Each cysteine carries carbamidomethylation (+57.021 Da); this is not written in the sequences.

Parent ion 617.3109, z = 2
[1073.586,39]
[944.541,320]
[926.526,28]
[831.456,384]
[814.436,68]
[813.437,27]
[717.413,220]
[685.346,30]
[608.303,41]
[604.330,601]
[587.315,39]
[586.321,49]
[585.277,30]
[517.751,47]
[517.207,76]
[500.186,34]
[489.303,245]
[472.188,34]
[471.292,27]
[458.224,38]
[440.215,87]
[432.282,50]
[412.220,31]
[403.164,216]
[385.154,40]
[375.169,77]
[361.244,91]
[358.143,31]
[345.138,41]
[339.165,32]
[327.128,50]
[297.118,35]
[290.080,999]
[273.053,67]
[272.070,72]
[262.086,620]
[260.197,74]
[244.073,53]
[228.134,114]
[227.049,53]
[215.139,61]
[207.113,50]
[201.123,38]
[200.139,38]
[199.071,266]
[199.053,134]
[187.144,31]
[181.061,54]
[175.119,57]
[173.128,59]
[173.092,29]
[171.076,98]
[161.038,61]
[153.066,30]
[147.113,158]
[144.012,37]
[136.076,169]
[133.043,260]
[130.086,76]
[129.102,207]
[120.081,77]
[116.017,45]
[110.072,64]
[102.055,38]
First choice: CELNSAPTTLK
Estimated confidence: 75%
Neutral mass: 1232.607 Da
Matched peaks:
- imm. E, 102.055
- y1-H2O, 129.102
- y1-NH3, 130.086
- a1, 133.043
- y1, 147.113
- TL-CO internal, 187.144
- LN-CO internal, 200.139
- TL internal, 215.139
- LN internal, 228.134
- y2, 260.197
- a2, 262.086
- b2-H2O, 272.070
- b2, 290.080
- y3, 361.244
- a3, 375.169
- b3-H2O, 385.154
- b3, 403.164
- b4-NH3, 500.186
- b4, 517.207
- parent-H2O++, 608.303
- y7, 717.413
- y8-NH3, 814.436
- y8, 831.456
- y9-H2O, 926.526
- y9, 944.541
- y10, 1073.586

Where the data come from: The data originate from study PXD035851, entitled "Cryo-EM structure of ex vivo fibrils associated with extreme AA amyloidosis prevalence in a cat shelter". Derived from Felis catus. Experimental condition: strain: domestic short hair; material: kidney; health: AA amyloidosis with renal failure; setting: animal shelter. Protease used: trypsin. Instrument used: Q Exactive. Fragmentation used: HCD.